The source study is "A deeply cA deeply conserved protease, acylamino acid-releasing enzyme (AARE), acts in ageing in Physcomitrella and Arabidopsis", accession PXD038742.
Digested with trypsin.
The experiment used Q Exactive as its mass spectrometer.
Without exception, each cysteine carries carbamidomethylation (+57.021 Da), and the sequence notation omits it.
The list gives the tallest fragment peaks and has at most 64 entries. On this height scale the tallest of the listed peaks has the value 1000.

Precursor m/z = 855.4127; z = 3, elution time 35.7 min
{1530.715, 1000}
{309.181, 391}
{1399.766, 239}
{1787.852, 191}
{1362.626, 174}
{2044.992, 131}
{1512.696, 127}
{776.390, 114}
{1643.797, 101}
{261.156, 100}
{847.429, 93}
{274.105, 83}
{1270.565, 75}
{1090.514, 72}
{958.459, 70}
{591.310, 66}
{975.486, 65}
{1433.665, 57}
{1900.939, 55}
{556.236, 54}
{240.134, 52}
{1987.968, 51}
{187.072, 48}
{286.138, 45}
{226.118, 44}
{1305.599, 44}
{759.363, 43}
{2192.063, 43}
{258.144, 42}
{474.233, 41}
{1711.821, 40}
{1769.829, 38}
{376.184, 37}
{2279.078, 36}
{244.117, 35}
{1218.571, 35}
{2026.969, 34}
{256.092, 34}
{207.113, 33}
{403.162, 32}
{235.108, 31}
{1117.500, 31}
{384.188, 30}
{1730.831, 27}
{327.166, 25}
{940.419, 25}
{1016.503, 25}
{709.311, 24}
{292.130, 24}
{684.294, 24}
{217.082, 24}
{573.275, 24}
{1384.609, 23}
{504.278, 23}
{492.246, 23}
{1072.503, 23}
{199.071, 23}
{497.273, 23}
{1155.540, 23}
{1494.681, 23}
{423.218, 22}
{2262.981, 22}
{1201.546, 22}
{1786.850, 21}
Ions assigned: int(GE) = 187.07, int(ES-H2O) = 199.07, int(SF-CO) = 207.11, int(ES) = 217.08, int(PAG) = 226.12, int(SF) = 235.11, int(GES-H2O) = 256.09, a3 = 258.14, y2 = 261.16, int(GES) = 274.11, b3 = 286.14, int(SFG) = 292.13, y3 = 376.18, y4 = 504.28, int(PAGSQD) = 556.24, y5 = 591.31, b8-H2O = 759.36, y7 = 776.39, y8 = 847.43, y9-NH3 = 958.46, y9 = 975.49, b11-H2O = 1016.50, y10-H2O = 1072.50, y10 = 1090.51, y11-NH3 = 1201.55, y11 = 1218.57, y12 = 1305.60, y13 = 1362.63, y14 = 1433.67, y15-H2O = 1512.70, y15 = 1530.72, y16 = 1643.80, y17 = 1730.83, y18-H2O = 1769.83, y18 = 1787.85, y19 = 1900.94, y20 = 1987.97, y21-H2O = 2026.97, y21 = 2044.99, y22 = 2192.06, y23 = 2279.08
Call: VGESFGSIGSLPAGSQDQAGQSKDNK
Chance of being right: 99%
Alternative assignments: -
Molecular formula: C106H170N32O42; Bond coverage: 21 of 25; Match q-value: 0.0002; Protein: Uncharacterized protein (LOC112291947, A0A2K1JH32); Neutral mass: 2563.216 Da